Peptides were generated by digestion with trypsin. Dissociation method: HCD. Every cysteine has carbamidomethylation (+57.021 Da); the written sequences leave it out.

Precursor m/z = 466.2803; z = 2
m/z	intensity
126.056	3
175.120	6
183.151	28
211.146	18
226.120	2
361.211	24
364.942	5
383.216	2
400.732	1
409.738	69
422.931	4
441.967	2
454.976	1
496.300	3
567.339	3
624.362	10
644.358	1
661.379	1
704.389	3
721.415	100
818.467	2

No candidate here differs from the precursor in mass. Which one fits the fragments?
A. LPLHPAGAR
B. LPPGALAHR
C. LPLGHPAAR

Candidate B: LPPGALAHR. Tally of matched b and y ions: 6 for A, 10 for B and 6 for C.

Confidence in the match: firm
Interpreted peaks: 175.12 y1 | 183.15 a2 | 211.15 b2 | 226.12 int PGA | 361.21 y7^2+ | 383.22 y3 | 409.74 y8^2+ | 496.30 y4 | 567.34 y5 | 624.36 y6 | 704.39 y7-NH3 | 721.42 y7 | 818.47 y8